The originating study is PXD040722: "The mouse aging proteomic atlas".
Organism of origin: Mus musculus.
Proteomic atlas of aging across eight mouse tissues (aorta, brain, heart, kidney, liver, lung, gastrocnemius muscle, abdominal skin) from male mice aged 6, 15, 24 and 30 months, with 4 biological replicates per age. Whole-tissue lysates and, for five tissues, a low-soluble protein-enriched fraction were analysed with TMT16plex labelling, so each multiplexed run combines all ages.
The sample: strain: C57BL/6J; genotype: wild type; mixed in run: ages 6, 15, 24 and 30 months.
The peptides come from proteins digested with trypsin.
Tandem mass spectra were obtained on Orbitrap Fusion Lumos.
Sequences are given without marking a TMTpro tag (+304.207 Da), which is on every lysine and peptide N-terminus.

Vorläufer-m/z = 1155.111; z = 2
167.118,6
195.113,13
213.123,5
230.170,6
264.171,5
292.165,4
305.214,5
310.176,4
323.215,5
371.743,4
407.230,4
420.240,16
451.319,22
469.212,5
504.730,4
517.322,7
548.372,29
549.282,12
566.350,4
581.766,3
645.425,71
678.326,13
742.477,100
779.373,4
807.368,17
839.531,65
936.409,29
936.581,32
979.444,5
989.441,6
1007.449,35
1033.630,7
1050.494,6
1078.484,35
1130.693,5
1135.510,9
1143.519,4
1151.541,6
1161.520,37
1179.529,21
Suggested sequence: DEEEEAATPPPPPPPK
Chance of being right: 99%
Modified residues: only the fixed ones
Share of listed intensity explained: 89%
Cleavages seen: 15 of 15
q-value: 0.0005
Protein: Stress-induced-phosphoprotein 1 (Stip1, Q60864)
Organism: Mus musculus
Peptide ends: one end was not made by the enzyme
Order not fixed by the main ion series: none
Labelled peaks:
167.118,6 = int PP-CO
195.113,13 = int PP
213.123,5 = ?
230.170,6 = ?
264.171,5 = ?
292.165,4 = int PPP
305.214,5 = cleaved tag
310.176,4 = ?
323.215,5 = ?
371.743,4 = ?
407.230,4 = ?
420.240,16 = b1
451.319,22 = y1
469.212,5 = ?
504.730,4 = ?
517.322,7 = ?
548.372,29 = y2
549.282,12 = b2
566.350,4 = ?
581.766,3 = ?
645.425,71 = y3
678.326,13 = b3
742.477,100 = y4
779.373,4 = a4
807.368,17 = b4
839.531,65 = y5
936.409,29 = b5
936.581,32 = y6
979.444,5 = ?
989.441,6 = b6-H2O
1007.449,35 = b6
1033.630,7 = y7
1050.494,6 = a7
1078.484,35 = b7
1130.693,5 = y8
1135.510,9 = ?
1143.519,4 = ?
1151.541,6 = a8
1161.520,37 = b8-H2O
1179.529,21 = b8